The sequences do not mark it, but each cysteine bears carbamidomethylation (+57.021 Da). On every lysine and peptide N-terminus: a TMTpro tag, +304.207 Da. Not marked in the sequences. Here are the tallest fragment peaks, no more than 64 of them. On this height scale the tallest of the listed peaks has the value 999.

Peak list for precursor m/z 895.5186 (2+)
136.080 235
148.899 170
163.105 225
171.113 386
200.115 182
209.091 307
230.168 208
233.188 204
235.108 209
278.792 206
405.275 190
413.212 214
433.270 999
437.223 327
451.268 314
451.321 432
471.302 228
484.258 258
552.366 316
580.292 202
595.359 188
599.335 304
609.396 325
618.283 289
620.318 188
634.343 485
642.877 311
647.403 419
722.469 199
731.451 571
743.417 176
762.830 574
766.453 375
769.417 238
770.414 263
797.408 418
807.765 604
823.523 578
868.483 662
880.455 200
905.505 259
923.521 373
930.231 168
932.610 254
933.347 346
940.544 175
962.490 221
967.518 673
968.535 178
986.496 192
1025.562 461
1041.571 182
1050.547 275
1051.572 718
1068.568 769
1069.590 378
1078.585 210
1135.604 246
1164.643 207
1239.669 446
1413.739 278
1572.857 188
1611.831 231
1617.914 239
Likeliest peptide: QSGGYVATIGTK, 0.99
Formula: C67[13C]14H134N16[15N]4O24
Calculated mass: 1789.0231 Da
Error: -0.2 ppm
Share of listed intensity explained: 29%
Organism: Homo sapiens
Neutral mass: 1789.023 Da
Residues the ladder does not order: S2-G4, V6-A7
Identified fragments: 451.321 (y1+), 552.366 (y2+), 609.396 (y3+), 722.469 (y4+), 823.523 (y5+), 433.270 (b1+), 634.343 (b4+), 797.408 (b5+), 967.518 (b7+), 1068.568 (b8+), 1050.547 (b8-H2O+), 1164.643 (b9-NH3+), 405.275 (a1+), 769.417 (a5+)

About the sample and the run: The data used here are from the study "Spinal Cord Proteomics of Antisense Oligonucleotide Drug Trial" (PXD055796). The sample analysed here came from Homo sapiens. Recorded for this sample: run type: fraction series; material: spinal cord tissue; extract: high-pH reversed-phase peptide fraction; fraction: 05. Protease used: trypsin. How were the spectra acquired? On Orbitrap Astral, using HCD.